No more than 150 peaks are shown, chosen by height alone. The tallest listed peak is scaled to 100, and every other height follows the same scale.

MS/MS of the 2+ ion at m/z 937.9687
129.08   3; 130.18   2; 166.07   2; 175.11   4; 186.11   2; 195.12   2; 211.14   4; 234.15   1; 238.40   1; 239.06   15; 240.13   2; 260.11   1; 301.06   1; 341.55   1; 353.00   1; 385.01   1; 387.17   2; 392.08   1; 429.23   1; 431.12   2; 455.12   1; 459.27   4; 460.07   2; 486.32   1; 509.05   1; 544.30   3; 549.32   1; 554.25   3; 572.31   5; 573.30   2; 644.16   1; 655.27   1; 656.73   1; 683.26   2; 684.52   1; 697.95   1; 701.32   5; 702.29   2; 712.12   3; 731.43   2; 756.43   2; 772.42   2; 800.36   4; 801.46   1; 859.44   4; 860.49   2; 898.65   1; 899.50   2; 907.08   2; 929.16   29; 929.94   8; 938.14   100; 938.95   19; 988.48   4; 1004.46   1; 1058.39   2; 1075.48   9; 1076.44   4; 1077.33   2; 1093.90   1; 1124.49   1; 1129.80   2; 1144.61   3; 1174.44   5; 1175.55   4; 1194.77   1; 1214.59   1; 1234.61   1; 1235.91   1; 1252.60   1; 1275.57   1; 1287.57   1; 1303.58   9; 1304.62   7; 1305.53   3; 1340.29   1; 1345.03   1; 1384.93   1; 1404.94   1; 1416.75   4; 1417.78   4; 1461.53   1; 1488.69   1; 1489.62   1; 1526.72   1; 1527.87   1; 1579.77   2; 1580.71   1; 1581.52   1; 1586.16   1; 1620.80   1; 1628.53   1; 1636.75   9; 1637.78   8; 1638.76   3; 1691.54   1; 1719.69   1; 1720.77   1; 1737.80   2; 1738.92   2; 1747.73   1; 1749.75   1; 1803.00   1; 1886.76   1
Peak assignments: 929.16 precursor-18^2, 239.06 b2, 1303.58 y11, 1075.48 y9, 1636.75 y14, 1637.78 y14 isotope, 1304.62 y11 isotope, 701.32 b6, 1174.44 y10, 572.31 b5, 175.11 y1, 1076.44 y9 isotope, 1175.55 y10 isotope, 1416.75 y12, 988.48 y8, 459.27 b4, 211.14 a2, 1417.78 y12 isotope, 800.36 b7, 859.44 y7, 1144.61 b10, 544.30 a5, 554.25 b5-18, 731.43 y6, 683.26 b6-18, 1738.92 y15 isotope, 573.30 b5 isotope, 387.17 y3, 772.42 a7, 702.29 b6 isotope, 860.49 y7 isotope, 1579.77 y13, 1737.80 y15, 431.12 a4, 1214.59 b11-17, 801.46 b7 isotope, 1580.71 y13 isotope, 1488.69 b13, 1489.62 b13 isotope
Assignment: HTGYLEVSEQSQELVR (very high, 99%)
Monoisotopic mass: 1873.9170 Da; Matched intensity: 47%; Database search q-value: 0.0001; Protein match: tRNA methyltransferase 10 homolog C (Trmt10c, Q3UFY8); Residues: 376-391; Observed mass: 1873.923 Da; Residues the ladder does not order: S11-E13, L14-V15

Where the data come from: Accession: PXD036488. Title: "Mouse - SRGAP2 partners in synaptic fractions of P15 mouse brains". Organism: Mus musculus. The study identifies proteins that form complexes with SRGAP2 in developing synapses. Sample details: strain: Swiss; material: brain synaptic membrane fraction; time: postnatal day 15; extract: co-immunoprecipitation, on-bead tryptic digest. Digestion: trypsin. MS instrument: Orbitrap Fusion | fragmentation: HCD. MS2 resolution: low (0.5 m/z tolerance).